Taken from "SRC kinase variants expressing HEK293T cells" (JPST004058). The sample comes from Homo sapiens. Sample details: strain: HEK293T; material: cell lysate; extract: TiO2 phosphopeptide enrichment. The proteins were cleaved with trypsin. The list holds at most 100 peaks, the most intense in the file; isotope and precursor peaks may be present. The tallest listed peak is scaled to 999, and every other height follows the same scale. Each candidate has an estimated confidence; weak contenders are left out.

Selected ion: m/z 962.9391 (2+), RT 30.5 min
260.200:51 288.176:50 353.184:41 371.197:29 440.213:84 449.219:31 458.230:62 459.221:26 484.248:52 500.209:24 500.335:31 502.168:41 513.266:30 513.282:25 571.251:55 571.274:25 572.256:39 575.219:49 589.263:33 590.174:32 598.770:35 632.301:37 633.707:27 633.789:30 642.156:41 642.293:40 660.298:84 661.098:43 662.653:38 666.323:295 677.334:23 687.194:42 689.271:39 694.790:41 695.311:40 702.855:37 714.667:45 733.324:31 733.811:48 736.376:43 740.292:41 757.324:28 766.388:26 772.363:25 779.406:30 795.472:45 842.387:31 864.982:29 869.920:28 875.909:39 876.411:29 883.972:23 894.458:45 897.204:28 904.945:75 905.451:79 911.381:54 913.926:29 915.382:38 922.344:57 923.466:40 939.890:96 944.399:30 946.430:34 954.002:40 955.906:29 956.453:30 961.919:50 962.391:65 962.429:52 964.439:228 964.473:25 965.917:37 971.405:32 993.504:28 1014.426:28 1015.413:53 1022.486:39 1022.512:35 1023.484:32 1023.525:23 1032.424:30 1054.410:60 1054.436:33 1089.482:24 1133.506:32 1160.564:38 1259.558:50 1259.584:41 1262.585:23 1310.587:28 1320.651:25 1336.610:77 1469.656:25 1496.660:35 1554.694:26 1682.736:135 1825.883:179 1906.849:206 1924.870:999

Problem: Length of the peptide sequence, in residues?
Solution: Length: 17 residues.

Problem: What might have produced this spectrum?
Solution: ELQSMADQEQVS[Phospho]PAAIK
Confidence in the match: 0.99
Alternatives: none in contention

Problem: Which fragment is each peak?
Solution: y2 at 260.200, b3-H2O at 353.184, b3 at 371.197, b4-H2O at 440.213, b4 at 458.230, b5-H2O at 571.251, b5-H2O iso1 at 572.256, b5 at 589.263, b6-H2O at 642.293, b6 at 660.298, y6 at 666.323, b7-H2O at 757.324, y8-H3PO4 at 795.472, b9-H2O at 1014.426, b9-NH3 at 1015.413, y9 at 1022.486, y9 iso1 at 1023.484, b9 at 1032.424, y10-NH3 at 1133.506, b11 at 1259.558, y12 at 1336.610, b14-H3PO4 at 1496.660, y14 at 1554.694, y15 at 1682.736, parent at 1924.870

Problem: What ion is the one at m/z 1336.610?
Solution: It is y12 at m/z 1336.610: the last 12 residues (ADQEQVSPAAIK), charge 1+.